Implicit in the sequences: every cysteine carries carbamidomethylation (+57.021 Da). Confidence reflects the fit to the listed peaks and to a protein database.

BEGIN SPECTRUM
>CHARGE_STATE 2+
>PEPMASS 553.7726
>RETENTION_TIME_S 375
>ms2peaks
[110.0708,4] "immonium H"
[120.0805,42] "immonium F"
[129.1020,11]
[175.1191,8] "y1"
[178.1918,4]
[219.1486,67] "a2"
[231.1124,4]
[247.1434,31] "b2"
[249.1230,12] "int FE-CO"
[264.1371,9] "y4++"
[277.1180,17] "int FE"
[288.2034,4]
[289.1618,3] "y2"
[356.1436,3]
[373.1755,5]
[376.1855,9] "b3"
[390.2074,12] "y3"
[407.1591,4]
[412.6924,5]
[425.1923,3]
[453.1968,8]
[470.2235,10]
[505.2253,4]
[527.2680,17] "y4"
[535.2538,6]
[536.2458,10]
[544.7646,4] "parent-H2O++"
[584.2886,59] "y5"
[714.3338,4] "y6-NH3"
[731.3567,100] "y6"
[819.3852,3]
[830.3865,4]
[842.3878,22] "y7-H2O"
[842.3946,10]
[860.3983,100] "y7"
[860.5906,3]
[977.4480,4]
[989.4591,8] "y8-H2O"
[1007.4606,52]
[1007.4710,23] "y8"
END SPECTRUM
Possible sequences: {"VFEFGHTNR": "99%"}
Elemental formula: C50H71N15O14; Explained intensity: 78%; Cleavages seen: 8 of 8; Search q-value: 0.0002; Neutral mass: 1105.531 Da; Residues whose order the peaks leave open: none

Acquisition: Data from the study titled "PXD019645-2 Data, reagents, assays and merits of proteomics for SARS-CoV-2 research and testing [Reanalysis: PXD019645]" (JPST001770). Enzymatic digestion was performed using trypsin. Mass spectrometer: Orbitrap Fusion Lumos.